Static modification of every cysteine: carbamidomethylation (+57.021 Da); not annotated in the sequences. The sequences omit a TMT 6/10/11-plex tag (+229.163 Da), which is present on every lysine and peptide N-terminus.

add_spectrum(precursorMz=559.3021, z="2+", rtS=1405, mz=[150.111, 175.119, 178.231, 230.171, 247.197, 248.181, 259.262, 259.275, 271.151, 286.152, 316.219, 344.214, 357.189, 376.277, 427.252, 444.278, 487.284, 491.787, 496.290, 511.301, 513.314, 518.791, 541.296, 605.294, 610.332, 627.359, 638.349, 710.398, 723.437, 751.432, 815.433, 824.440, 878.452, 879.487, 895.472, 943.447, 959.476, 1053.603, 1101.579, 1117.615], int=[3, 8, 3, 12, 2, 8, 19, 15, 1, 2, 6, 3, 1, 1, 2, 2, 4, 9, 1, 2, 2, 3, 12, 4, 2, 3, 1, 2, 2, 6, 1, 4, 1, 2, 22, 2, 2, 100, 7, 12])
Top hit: NM[Oxidation]NPLQR
Probability correct: 90%
Next best: none
PTMs: oxidation on M2; Formula: C43[13C]4H81N14[15N]O14S; Error: -1.4 ppm; Explained intensity: 23%; Cleavages seen: 5 of 6; Taxon: Bacillus subtilis; Measured neutral mass: 1116.590 Da; Residues the ladder does not order: P4-L5
Ions assigned: 175.119 -> y1 +R | 513.314 -> y4 +PLQ | 627.359 -> y5 +N | 344.214 -> b1 +N | 605.294 -> b3 +M[Oxidation]N | 815.433 -> b5 +PL | 286.152 -> y2-NH3 | 496.290 -> y4-NH3 | 610.332 -> y5-NH3 | 710.398 -> y6-CH4SO | 427.252 -> b2-CH4SO | 541.296 -> b3-CH4SO | 638.349 -> b4-CH4SO | 751.432 -> b5-CH4SO | 879.487 -> b6-CH4SO | 316.219 -> a1 | 230.171 -> intact tag

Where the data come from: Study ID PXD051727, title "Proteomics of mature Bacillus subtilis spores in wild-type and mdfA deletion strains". organism=Bacillus subtilis PY79. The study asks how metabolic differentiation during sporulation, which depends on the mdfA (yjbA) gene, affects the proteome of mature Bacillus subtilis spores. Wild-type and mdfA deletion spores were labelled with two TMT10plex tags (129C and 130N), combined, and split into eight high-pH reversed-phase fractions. Experimental condition: strain: PY79; material: mature spores; extract: high pH reversed-phase peptide fraction; fraction: 7. Cleavage enzyme: trypsin. The measurements were made on Orbitrap Fusion.